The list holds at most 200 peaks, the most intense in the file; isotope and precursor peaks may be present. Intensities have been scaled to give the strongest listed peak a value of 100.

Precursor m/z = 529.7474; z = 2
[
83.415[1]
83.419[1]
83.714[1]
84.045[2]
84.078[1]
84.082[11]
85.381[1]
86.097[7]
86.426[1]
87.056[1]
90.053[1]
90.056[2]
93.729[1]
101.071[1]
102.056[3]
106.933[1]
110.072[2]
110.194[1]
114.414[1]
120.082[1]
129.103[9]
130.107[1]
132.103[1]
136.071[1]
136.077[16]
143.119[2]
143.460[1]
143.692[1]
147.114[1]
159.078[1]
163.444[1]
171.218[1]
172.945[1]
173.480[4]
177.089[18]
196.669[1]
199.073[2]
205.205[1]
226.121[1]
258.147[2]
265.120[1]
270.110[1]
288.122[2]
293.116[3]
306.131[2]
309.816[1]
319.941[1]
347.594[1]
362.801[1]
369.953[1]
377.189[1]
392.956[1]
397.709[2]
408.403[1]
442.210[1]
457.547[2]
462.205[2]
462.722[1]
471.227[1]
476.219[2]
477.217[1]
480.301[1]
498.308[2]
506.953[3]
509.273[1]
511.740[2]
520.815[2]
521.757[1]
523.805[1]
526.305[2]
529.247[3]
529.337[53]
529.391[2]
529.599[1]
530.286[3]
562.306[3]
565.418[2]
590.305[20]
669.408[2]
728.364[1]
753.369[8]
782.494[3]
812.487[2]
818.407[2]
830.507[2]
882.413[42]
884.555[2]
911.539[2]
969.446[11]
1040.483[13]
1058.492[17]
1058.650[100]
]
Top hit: KM(+15.99)SNIYESA
How sure: 98%
Precursor mass error: +4.9 ppm | Intensity explained: 39% | Bond coverage: 5 of 8 | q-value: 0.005 | Source protein: Copine-4 (CPNE4, Q96A23) | Protein positions: 3-11 | Protein's organism: Homo sapiens
What each peak is: 84.045 = immonium E-H2O, 84.082 = immonium K-NH3, 86.097 = immonium L/I, 87.056 = immonium N, 90.056 = y1, 102.056 = immonium E, 136.077 = immonium Y, 159.078 = y2-H2O, 177.089 = y2, 288.122 = y3-H2O, 306.131 = y3, 377.189 = b6++, 462.205 = M(+15.99)SNI internal, 476.219 = b8-H2O++, 477.217 = b4, 526.305 = b5-CH4SO, 562.306 = a5, 590.305 = b5, 753.369 = b6, 882.413 = b7, 969.446 = b8, 1058.492 = prec

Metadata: Organism: Homo sapiens. Experimental condition: run type: fraction series; strain: SK-N-MC expressing HLA-A*02:01; material: cells; health: Ewing sarcoma; treatment: untreated; extract: HLA class I peptides (bb7.2 immunoprecipitation); fraction: 3. The workflow contained no protease digestion step. MS used: Orbitrap Fusion.